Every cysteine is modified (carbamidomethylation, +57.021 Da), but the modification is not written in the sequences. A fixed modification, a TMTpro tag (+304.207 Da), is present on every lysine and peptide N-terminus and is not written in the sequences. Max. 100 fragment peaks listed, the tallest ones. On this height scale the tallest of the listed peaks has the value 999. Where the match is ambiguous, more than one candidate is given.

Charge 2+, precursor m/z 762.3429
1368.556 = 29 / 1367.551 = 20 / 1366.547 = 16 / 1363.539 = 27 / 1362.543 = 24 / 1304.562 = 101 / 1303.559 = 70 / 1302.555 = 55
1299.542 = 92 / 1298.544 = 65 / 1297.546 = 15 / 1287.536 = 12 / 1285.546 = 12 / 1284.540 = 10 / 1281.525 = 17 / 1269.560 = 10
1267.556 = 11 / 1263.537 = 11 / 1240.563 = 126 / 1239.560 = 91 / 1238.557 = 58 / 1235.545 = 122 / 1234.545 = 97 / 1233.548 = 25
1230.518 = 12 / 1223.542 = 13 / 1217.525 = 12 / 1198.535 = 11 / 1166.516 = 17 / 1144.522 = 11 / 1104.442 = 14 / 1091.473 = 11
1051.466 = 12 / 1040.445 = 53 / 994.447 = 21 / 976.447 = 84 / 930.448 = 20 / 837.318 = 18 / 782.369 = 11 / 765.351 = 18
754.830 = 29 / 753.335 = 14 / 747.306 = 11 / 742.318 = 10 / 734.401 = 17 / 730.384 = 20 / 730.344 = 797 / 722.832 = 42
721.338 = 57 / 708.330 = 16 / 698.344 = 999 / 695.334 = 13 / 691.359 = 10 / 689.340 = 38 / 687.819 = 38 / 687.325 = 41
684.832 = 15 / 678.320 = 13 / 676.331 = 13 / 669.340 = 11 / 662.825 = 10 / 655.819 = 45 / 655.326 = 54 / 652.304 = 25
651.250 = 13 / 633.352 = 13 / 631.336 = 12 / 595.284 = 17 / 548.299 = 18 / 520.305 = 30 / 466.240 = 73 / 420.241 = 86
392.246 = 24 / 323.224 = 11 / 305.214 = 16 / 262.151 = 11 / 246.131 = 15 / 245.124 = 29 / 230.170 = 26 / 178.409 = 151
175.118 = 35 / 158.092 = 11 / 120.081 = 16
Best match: DQM[Oxidation]SM[Oxidation]EGFSR
Estimated confidence: good
Calculated monoisotopic mass: 1522.6717 Da
Mass error: -0.3 ppm
Intensity explained: 31%
Cleavages seen: 8 of 9
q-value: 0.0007
Protein's organism: Homo sapiens
Precursor neutral mass: 1522.671 Da
Residues whose order the peaks leave open: G7-F8
Identified fragments: 730.344 precursor-CH4SO^2+ | 420.241 b1 | 466.240 y4 | 1040.445 y9-CH4SO | 175.118 y1 | 520.305 a2 | 245.124 y2-NH3 | 392.246 a1 | 994.447 b6-CH4SO | 548.299 b2 | 765.351 y7-CH4SO | 595.284 y5 | 305.214 cleaved tag | 120.081 Imm-F | 753.335 precursor-H2O^2+ | 1104.442 y9 | 695.334 b3 | 678.320 y6-CH4SO | 631.336 b3-CH4SO | 1051.466 b7-CH4SO | 158.092 y1-NH3 | 262.151 y2 | 782.369 b4 | 1198.535 b8-CH4SO | 742.318 y6

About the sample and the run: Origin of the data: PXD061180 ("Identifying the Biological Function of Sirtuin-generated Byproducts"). The biological material was derived from Homo sapiens. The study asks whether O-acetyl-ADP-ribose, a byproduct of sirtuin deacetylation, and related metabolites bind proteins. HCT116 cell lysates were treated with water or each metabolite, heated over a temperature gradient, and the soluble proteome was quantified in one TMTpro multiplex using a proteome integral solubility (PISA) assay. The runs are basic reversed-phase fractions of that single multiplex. The sample: strain: HCT116; material: cell lysate; extract: soluble fraction after 48-58 °C heat gradient; multiplexed treatments: water control, O-acetyl-ADP-ribose, ADP-ribose, nicotinamide, NAD, AMP (1 mM each). The protease used was trypsin. Acquisition details: instrument Orbitrap Fusion Lumos, fragmentation HCD.